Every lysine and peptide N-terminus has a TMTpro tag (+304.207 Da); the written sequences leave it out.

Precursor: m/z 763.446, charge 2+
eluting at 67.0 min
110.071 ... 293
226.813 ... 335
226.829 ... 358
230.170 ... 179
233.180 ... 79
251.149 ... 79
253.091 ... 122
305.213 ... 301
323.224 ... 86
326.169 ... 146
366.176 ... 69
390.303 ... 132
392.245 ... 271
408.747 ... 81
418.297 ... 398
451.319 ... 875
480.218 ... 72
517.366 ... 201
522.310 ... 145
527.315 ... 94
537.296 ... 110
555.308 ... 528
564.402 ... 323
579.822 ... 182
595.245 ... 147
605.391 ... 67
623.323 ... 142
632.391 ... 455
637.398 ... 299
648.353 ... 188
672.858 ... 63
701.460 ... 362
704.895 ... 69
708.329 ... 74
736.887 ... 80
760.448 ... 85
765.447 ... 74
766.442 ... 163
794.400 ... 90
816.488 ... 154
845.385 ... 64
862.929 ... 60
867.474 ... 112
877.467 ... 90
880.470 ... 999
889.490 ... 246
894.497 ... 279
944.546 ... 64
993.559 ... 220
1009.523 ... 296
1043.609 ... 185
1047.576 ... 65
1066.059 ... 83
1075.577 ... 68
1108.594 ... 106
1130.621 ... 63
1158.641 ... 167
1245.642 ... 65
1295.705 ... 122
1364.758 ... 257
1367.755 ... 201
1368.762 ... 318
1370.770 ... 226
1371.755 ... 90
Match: LVN(deam)QEWK (almost certain)
Modified residues: deamidation on N3 | Formula: C58[13C]14H114N12[15N]4O19 | Calculated monoisotopic mass: 1524.8797 Da | Cleavages seen: 6 of 6 | Order not fixed by the main ion series: none
Ion assignments:
  305.21 intact tag
  390.30 a(1)
  418.30 b(1)
  451.32 y(1)
  517.37 b(2)
  632.39 b(3)
  637.40 y(2)
  760.45 b(4)
  766.44 y(3)
  877.47 y(4)-NH3
  889.49 b(5)
  894.50 y(4)
  1009.52 y(5)
  1047.58 a(6)
  1075.58 b(6)
  1108.59 y(6)

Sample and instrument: Enzymatic digestion was performed using trypsin. The spectra were recorded on Orbitrap Fusion Lumos.